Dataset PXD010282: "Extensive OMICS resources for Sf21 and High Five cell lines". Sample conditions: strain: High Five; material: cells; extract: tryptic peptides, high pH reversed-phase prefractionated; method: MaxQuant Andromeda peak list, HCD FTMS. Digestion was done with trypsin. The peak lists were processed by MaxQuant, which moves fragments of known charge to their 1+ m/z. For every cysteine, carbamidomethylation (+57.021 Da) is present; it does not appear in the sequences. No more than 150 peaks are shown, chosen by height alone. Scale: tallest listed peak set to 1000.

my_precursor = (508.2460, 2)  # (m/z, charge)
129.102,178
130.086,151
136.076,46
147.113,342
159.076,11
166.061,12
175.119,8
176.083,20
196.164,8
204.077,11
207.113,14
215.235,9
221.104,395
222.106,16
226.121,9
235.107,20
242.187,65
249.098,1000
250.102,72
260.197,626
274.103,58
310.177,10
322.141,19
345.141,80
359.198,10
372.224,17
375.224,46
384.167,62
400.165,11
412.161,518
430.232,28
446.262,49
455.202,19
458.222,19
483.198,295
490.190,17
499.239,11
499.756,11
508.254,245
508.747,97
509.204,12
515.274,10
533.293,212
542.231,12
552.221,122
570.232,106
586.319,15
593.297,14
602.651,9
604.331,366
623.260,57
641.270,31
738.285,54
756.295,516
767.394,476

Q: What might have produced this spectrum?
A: (pyro)-QHYASADIK (99%)

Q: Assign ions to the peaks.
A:
- 249.10: b2
- 260.20: y2
- 412.16: b3
- 756.30: b7
- 767.39: y7
- 221.10: a2
- 604.33: y6
- 147.11: y1
- 483.20: b4
- 533.29: y5
- 129.10: y1-H2O
- 130.09: y1-NH3
- 552.22: b5-H2O
- 570.23: b5
- 345.14: internal-ASAD
- 250.10: b2 13C
- 242.19: y2-H2O
- 384.17: a3
- 274.10: internal-SAD
- 623.26: b6-H2O
- 738.29: b7-H2O
- 446.26: y4
- 375.22: y3
- 136.08: Y immonium
- 641.27: b6
- 235.11: internal-YA
- 322.14: internal-YAS
- 455.20: a4
- 222.11: a2 13C
- 586.32: y6-H2O
- 207.11: internal-YA-CO
- 499.24: p-H2O 2+
- 159.08: internal-AS

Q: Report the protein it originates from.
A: Spectrin beta chain, non-erythrocytic 2 (LOC118267743, A0A9R0DMT1, Spodoptera frugiperda), residues 1981 to 1989; number of other genes with the same peptide: 2.

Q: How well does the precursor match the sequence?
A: Against the calculated m/z of 508.2458, the error is +0.4 ppm.

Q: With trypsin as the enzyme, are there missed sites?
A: Zero.

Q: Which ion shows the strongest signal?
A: m/z 249.098 is assigned as b2, that is, the first 2 residues (QH), charge 1+.